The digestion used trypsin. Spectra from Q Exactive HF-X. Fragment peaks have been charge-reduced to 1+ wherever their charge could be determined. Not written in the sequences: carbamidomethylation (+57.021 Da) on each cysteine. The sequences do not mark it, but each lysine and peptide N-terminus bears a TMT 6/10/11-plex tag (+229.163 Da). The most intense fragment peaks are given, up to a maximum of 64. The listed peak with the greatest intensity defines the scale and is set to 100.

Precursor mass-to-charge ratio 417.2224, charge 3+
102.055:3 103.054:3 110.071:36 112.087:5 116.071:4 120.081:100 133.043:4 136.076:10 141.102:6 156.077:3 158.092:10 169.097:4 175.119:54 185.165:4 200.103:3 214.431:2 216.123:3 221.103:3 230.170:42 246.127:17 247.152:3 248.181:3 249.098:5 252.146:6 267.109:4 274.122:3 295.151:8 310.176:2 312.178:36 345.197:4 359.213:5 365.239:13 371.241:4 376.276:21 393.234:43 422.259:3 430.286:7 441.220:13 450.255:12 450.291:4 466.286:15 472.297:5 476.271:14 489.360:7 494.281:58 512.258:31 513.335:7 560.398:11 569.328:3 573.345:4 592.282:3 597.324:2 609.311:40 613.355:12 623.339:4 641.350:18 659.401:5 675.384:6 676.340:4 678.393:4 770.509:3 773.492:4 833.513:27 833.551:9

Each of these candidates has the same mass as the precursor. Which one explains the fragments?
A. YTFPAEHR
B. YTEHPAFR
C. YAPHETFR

Choose A, YTFPAEHR. The matched b and y ions number 8 for A, 3 for B and 2 for C.

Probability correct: 99%
Ions assigned:
immonium E: 102.055
immonium H: 110.071
immonium R-NH3: 112.087
immonium F: 120.081
immonium Y: 136.076
internal PA-CO: 141.102
y1-NH3: 158.092
internal PA: 169.097
y1: 175.119
tag ion: 230.170
internal EH-H2O: 249.098
internal EH: 267.109
y2-NH3: 295.151
y2: 312.178
a1: 365.239
b1: 393.234
y3: 441.220
a2: 466.286
b2-H2O: 476.271
b2: 494.281
y4: 512.258
y5-NH3: 592.282
y5: 609.311
a3: 613.355
b3-H2O: 623.339
b3: 641.350